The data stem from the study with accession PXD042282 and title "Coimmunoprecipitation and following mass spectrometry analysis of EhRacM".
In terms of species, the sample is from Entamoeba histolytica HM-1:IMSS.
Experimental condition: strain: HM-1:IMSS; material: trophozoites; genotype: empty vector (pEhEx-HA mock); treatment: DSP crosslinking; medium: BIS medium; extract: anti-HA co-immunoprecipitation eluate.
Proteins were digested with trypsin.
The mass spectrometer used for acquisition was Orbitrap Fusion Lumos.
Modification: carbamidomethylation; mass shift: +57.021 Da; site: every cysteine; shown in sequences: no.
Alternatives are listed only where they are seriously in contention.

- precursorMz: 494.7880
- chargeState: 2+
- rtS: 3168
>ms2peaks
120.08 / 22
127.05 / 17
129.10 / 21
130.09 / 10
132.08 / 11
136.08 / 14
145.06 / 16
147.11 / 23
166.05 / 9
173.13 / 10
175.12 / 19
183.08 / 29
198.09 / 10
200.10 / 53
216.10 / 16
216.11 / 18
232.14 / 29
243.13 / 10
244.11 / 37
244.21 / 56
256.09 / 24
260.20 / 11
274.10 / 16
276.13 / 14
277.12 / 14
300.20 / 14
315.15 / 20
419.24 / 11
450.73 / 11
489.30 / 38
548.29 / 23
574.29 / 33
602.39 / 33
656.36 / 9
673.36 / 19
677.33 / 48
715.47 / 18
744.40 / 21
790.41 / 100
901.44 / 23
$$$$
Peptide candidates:
- GSELLGTALK [99%]
Formula: C43H77N11O15
Calculated monoisotopic mass: 987.5601 Da
Neutral mass: 987.561 Da
Identified fragments: 147.11 y1; 260.20 y2; 489.30 y5; 602.39 y6; 715.47 y7; 145.06 b2; 274.10 b3; 129.10 y1-18; 130.09 y1-17; 127.05 b2-18; 256.09 b3-18
Likely interfering peptide: AQLEELMR (2+), giving 175.12 y1; 200.10 b2; 419.24 y3; 548.29 y4; 677.33 y5; 790.41 y6